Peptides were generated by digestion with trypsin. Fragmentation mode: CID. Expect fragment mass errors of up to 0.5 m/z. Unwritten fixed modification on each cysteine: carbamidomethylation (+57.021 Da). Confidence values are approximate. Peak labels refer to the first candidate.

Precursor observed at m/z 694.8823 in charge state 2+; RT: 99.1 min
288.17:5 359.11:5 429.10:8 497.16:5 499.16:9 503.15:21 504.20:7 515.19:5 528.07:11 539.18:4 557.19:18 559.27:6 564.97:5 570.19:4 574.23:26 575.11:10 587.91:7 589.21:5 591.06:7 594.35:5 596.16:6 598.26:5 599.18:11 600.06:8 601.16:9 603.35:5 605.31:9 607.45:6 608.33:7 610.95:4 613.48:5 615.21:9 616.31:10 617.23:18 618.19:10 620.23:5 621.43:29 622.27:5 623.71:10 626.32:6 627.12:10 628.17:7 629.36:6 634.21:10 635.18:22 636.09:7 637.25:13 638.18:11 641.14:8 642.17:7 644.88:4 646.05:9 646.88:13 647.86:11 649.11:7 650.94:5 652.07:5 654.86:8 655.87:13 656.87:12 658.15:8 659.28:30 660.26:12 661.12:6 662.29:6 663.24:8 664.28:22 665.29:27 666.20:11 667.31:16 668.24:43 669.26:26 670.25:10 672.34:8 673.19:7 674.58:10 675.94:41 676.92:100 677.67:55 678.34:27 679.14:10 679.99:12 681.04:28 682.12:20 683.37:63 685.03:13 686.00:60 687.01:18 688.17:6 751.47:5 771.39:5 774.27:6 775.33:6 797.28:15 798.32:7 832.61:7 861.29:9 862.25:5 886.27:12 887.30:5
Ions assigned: 503.15 is y4, 574.23 is y5, 774.27 is y7, 861.29 is y8, 429.10 is b3, 528.07 is b4, 615.21 is b5, 886.27 is b8, 557.19 is y5-NH3, 797.28 is b7-H2O, 686.00 is prec-H2O^2, 504.20 is y4 M+1, 575.11 is y5 M+1, 798.32 is b7-H2O M+1, 862.25 is y8 M+1, 887.30 is b8 M+1
Match: [+42.0106]-SWLVSSIANTLR
Posterior probability: 98%
Modified residues: acetylation on the N-terminus; Elemental formula: C62H101N17O19; Theoretical neutral mass: 1387.7460 Da; Error: +2.9 ppm; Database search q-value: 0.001; Measured neutral mass: 1387.750 Da; Order not shown by the fragments: S1-L3, S6-I7, N9-R12